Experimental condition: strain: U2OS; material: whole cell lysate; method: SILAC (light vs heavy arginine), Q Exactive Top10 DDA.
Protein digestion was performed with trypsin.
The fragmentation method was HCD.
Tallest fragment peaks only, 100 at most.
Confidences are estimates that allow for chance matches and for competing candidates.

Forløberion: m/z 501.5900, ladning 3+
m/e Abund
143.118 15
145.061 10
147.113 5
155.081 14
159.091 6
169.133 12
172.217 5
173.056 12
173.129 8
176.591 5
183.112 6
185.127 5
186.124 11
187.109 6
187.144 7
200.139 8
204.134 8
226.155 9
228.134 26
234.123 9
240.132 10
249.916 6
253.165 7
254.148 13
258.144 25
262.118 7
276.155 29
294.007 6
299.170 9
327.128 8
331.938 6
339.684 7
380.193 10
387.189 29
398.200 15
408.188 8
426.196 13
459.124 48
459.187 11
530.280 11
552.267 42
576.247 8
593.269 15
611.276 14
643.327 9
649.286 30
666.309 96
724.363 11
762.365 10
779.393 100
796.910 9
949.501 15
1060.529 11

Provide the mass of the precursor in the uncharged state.
1501.748 Da, found by subtracting 1.00728 from the m/z and multiplying the difference by 3.

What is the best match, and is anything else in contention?
GDGPVQGIINFEQ(+0.98)K (near certain, 99%)

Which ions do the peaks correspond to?
m/z 147.113: y1
m/z 276.155: y2
m/z 552.267: y4
m/z 666.309: y5
m/z 779.393: y6
m/z 949.501: y8
m/z 173.056: b2
m/z 327.128: b4
m/z 426.196: b5
m/z 611.276: b7
m/z 724.363: b8
m/z 258.144: y2-H2O
m/z 387.189: y3-H2O
m/z 649.286: y5-NH3
m/z 762.365: y6-NH3
m/z 1060.529: y9-NH3
m/z 530.280: y9-H2O++
m/z 408.188: b5-H2O
m/z 593.269: b7-H2O
m/z 145.061: a2
m/z 155.081: int. GP
m/z 200.139: int. VQ-CO
m/z 228.134: int. VQ
m/z 234.123: int. NF-CO
m/z 254.148: int. GPV
m/z 262.118: int. NF
m/z 299.170: int. QGI

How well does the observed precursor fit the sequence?
With a calculated m/z of 501.5877, the error comes to +4.6 ppm.

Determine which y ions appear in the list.
y1, y2, y4, y5, y6 and y8.

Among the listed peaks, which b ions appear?
b2, b4, b5, b7 and b8.